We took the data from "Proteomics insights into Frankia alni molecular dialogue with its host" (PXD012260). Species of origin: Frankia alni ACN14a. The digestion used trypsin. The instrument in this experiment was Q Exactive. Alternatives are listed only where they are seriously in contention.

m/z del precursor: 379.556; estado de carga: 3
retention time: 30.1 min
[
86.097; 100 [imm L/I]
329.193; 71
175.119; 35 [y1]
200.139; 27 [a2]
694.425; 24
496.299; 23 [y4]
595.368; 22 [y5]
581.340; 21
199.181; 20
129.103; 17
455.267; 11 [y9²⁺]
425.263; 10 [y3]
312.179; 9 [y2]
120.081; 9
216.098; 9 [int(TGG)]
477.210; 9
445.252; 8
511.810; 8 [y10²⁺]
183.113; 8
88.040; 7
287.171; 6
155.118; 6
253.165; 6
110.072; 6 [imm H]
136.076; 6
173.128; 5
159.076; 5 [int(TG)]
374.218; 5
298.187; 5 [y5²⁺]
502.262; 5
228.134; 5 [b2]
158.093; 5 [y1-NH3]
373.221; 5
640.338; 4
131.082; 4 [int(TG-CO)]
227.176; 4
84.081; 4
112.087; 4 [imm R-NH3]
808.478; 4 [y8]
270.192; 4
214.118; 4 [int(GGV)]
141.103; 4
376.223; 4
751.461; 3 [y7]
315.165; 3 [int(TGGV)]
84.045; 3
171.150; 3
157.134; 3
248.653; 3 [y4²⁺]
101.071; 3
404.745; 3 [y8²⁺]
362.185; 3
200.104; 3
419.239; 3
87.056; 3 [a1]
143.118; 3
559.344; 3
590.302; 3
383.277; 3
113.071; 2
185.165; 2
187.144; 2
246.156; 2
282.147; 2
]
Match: NLTGGVVALHR, confident
Modifications: none
Molecular formula: C49H85N17O14
Protein's organism: Frankia alni
Order not shown by the fragments: G5-V6